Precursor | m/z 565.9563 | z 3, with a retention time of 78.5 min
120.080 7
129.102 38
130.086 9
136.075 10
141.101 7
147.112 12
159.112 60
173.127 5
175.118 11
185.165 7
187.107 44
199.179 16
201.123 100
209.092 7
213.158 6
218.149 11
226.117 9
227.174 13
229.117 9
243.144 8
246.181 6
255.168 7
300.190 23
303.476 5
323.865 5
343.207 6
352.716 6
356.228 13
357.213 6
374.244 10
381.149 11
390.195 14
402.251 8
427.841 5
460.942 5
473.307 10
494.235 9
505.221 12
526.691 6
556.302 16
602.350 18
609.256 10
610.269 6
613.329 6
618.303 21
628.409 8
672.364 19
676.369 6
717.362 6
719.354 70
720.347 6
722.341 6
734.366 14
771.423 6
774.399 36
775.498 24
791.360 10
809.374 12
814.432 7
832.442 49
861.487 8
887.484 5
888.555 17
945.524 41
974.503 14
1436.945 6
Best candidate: DINEHLSIGDEVQVK
ID confidence: high
Formula: C72H118N20O27
Error: -0.3 ppm
Matched intensity: 36%
Bond coverage: 10 of 14
Organism: Bacillus atrophaeus
Residues whose order the peaks leave open: D1-I2, N3-H5, G9-D10
Matched peaks: y1 +K (147.112) | y2 +V (246.181) | y3 +Q (374.244) | y4 +V (473.307) | y5 +E (602.350) | y7 +GD (774.399) | y8 +I (887.484) | y9 +S (974.503) | y13^2 (734.366) | b2 +DI (229.117) | b5 +NEH (609.256) | b6 +L (722.341) | b7 +S (809.374) | y1-18 (129.102) | y1-17 (130.086) | y3-18 (356.228) | y3-17 (357.213) | b7-18 (791.360) | a2 (201.123) | internal NEH (381.149) | internal INEH (494.235)

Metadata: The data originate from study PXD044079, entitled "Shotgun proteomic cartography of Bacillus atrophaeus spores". Sample species: Bacillus atrophaeus ATCC 9372. Sample conditions: strain: ATCC 9372; material: spores; extract: SDS-PAGE single band, trypsin digest. Proteolytic enzyme: trypsin. The instrument in this experiment was Q Exactive HF.